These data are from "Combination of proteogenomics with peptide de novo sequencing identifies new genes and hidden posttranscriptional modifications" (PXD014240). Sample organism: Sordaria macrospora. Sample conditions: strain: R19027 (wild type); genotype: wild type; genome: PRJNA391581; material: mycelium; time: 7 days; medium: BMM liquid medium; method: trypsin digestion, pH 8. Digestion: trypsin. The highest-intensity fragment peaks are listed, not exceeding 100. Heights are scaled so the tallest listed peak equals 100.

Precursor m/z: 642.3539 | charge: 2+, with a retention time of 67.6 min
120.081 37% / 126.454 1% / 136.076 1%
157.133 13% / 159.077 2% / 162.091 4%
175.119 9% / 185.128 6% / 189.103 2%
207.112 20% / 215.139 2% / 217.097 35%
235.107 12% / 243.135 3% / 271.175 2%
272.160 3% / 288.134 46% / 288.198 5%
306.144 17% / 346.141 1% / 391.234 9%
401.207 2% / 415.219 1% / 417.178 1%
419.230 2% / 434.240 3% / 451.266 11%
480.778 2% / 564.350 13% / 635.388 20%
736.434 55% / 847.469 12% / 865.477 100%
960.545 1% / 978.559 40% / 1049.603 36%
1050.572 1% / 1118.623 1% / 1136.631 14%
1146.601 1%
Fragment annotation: 175.119 y1 +R; 451.266 y3 +YL; 564.350 y4 +L; 635.388 y5 +A; 736.434 y6 +T; 865.477 y7 +E; 978.559 y8 +I; 1049.603 y9 +A; 1136.631 y10 +S; 235.107 b2 +FS; 306.144 b3 +A; 419.230 b4 +I; 271.175 y2-NH3; 434.240 y3-NH3; 847.469 y7-H2O; 960.545 y8-H2O; 480.778 y8-H2O^2; 1118.623 y10-H2O; 217.097 b2-H2O; 288.134 b3-H2O; 207.112 a2; 391.234 a4; 157.133 internal AI-CO; 159.077 internal SA; 185.128 internal AI; 215.139 internal IE-CO; 243.135 internal IE; 272.160 internal SAI; 415.219 internal AIET; 120.081 imm. F; 136.076 imm. Y
Leading candidate: FSAIETALYLR
How sure: almost certain, 99%
Mods: none
Calculated mass: 1282.6921 Da
Precursor error: +0.9 ppm
Backbone bonds with an ion: 9 of 10
Protein: Heme haloperoxidase family profile domain-containing protein (SMACR_05111, A0A8S8ZRH4)
Organism: Sordaria macrospora
Residues whose order the peaks leave open: Y9-L10